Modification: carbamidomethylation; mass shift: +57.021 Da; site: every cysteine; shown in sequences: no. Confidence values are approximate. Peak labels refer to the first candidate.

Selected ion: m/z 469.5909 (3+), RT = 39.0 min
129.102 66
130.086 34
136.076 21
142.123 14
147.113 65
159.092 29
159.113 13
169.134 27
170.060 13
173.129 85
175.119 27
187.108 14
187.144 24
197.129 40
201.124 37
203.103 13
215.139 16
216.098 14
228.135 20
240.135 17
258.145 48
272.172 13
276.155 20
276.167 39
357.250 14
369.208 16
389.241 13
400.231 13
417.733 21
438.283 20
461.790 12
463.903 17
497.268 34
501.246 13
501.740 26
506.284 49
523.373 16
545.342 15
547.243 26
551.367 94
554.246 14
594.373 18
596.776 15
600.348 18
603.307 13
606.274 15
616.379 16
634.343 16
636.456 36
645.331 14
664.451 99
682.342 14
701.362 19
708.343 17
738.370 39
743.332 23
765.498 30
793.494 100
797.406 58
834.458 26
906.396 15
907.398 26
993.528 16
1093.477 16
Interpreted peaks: 175.12 is y1, 272.17 is y2, 506.28 is y4, 634.34 is y5, 797.41 is y6, 993.53 is y8, 497.27 is y8^2+, 187.11 is b2, 159.11 is a2, 136.08 is imm Y
Candidate sequences:
1) VSLNPVYQPHPR | 99%
Calculated monoisotopic mass: 1405.7466 Da; Mass error: +3.0 ppm; Intensity explained: 15%; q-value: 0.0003
Probably mixed in: RLPALLEK (2+), giving 147.11 is y1, 276.16 is y2, 389.24 is y3, 438.28 is b4, 551.37 is b5, 664.45 is b6, 793.49 is b7

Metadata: Species of origin: Cricetulus griseus. Conditions of this sample: strain: CHO-K1GS (non-antibody producing); material: cell pellet; medium: CD FortiCHO with 4 mM L-glutamine; treatment: cycloheximide before harvest; dose: 100 µg/ml for 5 min; time: 96 h (exponential phase). Digestion was done with trypsin. Fragmentation: HCD; instrument: Orbitrap Eclipse.